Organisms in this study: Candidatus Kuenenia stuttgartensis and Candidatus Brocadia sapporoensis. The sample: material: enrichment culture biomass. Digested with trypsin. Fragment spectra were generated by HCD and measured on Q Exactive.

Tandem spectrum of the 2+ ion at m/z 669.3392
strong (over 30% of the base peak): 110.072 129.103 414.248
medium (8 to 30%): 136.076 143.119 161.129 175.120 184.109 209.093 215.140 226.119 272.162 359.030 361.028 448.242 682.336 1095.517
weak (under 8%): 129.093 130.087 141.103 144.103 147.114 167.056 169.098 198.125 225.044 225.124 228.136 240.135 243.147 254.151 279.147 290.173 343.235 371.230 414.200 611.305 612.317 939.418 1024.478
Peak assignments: 129.103 y1-H2O | 1095.517 y10 | 226.119 b2-NH3 | 136.076 immonium Y | 448.242 y4 | 682.336 y6 | 272.162 y2-H2O | 1024.478 y9 | 147.114 y1 | 243.147 b2 | 130.087 y1-NH3 | 290.173 y2 | 611.305 y5 | 612.317 y11^2 | 414.200 internal ADNL
Possible sequences:
#1 NKADNLAYSAE[+14.0157]K (90%)
Mods: methylation on E11
Theoretical neutral mass: 1336.6623 Da
Error: +1.2 ppm
Intensity explained: 42%
Backbone bonds with an ion: 8 of 11
Precursor neutral mass: 1336.664 Da